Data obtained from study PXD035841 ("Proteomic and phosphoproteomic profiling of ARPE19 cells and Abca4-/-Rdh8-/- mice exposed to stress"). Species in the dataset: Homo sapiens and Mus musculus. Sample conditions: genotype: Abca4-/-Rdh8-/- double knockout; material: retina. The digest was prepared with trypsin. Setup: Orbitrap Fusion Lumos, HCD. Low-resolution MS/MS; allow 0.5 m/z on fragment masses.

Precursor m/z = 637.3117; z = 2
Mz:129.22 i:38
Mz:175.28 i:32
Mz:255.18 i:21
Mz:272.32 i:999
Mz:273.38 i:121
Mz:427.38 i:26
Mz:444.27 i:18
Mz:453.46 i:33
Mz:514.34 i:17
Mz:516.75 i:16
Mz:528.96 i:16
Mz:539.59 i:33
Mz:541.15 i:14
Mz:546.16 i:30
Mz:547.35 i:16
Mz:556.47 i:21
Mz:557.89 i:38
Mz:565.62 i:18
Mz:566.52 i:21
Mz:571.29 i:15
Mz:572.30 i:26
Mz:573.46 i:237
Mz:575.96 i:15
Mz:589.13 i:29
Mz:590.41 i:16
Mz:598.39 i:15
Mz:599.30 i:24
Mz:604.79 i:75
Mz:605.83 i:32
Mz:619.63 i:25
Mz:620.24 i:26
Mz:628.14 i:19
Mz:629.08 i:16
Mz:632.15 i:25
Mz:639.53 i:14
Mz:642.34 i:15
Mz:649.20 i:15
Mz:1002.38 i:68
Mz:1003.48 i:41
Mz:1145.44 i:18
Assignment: KAGQEQSASDPR, 0.99
Modifications: none | Chemical formula: C50H84N18O21 | Explained intensity: 63% | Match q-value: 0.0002 | Protein: DmX-like protein 2 (Dmxl2, Q8BPN8) | Position in protein: 2002-2013 | Protein's organism: Mus musculus
Matched peaks:
mz,ion
272.32,y2
573.46,y11 2+
1002.38,b10
1003.48,b10 isotope
175.28,y1
632.15,y6
255.18,y2-NH3
642.34,b6